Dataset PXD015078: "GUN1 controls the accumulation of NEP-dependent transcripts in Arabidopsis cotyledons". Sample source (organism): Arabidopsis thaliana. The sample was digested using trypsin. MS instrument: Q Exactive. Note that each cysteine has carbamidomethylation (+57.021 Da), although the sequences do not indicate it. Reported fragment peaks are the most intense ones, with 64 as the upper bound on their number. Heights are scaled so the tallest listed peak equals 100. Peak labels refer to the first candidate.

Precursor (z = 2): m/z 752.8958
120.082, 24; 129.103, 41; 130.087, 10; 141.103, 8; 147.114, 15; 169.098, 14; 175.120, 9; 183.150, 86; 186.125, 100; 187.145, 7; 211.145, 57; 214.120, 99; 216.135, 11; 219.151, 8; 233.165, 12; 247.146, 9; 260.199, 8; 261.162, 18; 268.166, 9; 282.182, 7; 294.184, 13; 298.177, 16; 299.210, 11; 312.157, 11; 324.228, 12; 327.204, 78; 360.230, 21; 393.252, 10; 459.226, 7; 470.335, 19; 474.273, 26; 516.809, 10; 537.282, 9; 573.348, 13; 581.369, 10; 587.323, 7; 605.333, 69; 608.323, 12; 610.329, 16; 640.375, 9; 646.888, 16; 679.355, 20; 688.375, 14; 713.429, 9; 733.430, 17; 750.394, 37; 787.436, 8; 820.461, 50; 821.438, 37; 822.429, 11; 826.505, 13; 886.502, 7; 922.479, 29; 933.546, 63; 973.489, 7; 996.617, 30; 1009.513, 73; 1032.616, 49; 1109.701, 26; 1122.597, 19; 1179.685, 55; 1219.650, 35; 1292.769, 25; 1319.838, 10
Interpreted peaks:
120.082: imm. F
175.120: y1
214.120: internal AAA
268.166: internal GIP
298.177: internal PLS
324.228: internal IPL
537.282: y4
608.323: y5
610.329: y12(2+)
679.355: y6
750.394: y7
821.438: y8
922.479: y9
1009.513: y10
1122.597: y11
1219.650: y12
Likeliest peptide: N(+0.98)GIPLSTAAAANFTR
How sure: strong, 95%
Molecular formula: C65H105N19O22; Monoisotopic mass: 1503.7682 Da; Explained intensity: 29%; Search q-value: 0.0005; Protein match: Proteasome subunit beta type-2-B (PBD2, O24633); Position in protein: 71-85; Species: Arabidopsis thaliana; Neutral mass: 1503.777 Da; Residues the ladder does not order: N1-I3, N12-T14